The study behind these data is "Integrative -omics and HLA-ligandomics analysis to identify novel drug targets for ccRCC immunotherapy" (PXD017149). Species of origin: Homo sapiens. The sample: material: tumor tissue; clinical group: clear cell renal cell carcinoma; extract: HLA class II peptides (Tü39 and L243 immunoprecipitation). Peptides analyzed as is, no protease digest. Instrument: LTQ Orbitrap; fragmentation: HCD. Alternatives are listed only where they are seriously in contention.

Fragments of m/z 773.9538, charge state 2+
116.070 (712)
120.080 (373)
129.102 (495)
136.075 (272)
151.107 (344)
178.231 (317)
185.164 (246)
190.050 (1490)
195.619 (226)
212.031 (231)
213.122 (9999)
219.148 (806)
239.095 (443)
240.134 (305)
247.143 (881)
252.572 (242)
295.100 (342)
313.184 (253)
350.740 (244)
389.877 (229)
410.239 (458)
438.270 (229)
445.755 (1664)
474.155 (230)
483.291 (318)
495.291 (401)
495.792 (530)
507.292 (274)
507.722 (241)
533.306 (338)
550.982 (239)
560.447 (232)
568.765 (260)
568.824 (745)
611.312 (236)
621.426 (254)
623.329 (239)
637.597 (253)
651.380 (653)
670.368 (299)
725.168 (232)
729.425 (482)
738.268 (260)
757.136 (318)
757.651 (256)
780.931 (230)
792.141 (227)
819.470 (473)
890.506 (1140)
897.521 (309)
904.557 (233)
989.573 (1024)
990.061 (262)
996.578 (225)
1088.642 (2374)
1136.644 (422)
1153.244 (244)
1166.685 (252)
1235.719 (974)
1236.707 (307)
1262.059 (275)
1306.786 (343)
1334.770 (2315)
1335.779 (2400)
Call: FVPSKVAPAPAAVVPP
Assignment confidence: 0.99
Modified residues: none
Formula: C75H119N17O18
Theoretical neutral mass: 1545.8919 Da
Precursor error: +0.7 ppm
Marked peaks: 116.070 -> y(1) | 120.080 -> F immonium | 213.122 -> y(2) | 219.148 -> a(2) | 240.134 -> int APA | 247.143 -> b(2) | 313.184 -> int PSK | 438.270 -> int PAAVV | 483.291 -> int PSKVA | 507.292 -> int PAPAAV | 533.306 -> b(11)(2+) | 568.824 -> b(12)(2+) | 729.425 -> b(7) | 897.521 -> b(9) | 1136.644 -> b(12) | 1235.719 -> b(13) | 1236.707 -> b(13) isotope | 1306.786 -> a(14) | 1334.770 -> b(14) | 1335.779 -> b(14) isotope